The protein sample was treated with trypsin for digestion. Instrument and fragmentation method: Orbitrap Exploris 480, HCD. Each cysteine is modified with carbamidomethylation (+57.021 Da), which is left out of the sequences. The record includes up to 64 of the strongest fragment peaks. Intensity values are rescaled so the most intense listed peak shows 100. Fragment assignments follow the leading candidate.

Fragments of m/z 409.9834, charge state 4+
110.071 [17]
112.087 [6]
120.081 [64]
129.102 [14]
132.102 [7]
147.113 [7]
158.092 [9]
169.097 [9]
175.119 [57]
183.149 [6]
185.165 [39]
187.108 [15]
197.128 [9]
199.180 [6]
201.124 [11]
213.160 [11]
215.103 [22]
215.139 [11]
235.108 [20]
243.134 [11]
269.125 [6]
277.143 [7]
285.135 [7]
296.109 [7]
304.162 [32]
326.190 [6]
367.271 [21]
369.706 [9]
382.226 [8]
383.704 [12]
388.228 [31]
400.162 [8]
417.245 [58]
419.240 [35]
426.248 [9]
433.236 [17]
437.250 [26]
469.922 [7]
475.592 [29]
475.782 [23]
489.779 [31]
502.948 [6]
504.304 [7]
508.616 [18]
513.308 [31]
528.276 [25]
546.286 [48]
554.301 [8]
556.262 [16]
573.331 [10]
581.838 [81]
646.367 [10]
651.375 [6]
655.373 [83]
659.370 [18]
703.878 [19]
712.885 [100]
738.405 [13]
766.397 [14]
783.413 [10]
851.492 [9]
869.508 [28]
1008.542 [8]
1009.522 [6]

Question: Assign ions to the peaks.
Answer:
175.12	y1 +R
304.16	y2 +E
417.25	y3 +L
546.29	y4 +E
659.37	y5 +L
869.51	y7 +PL
513.31	y8++ +R
581.84	y9++ +H
388.23	y9+++
655.37	y10++ +F
437.25	y10+++
712.89	y11++ +D
475.59	y11+++
508.62	y12+++ +V
213.16	b2 +IV
433.24	b7++
489.78	b8++ +L
158.09	y1-NH3
528.28	y4-H2O
851.49	y7-H2O
426.25	y7-H2O++
504.30	y8-H2O++
646.37	y10-H2O++
703.88	y11-H2O++
185.17	a2
187.11	int. VD-CO
215.10	int. VD
215.14	int. LE-CO
243.13	int. LE
285.14	int. FH
400.16	int. DFH
556.26	int. DFHR
110.07	Imm-H
112.09	Imm-R-NH3
120.08	Imm-F

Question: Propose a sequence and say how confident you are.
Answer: IVDFHRPLLELER
Match probability: 0.99

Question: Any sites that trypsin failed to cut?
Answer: There are none.

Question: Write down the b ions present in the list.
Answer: b2, b7 and b8.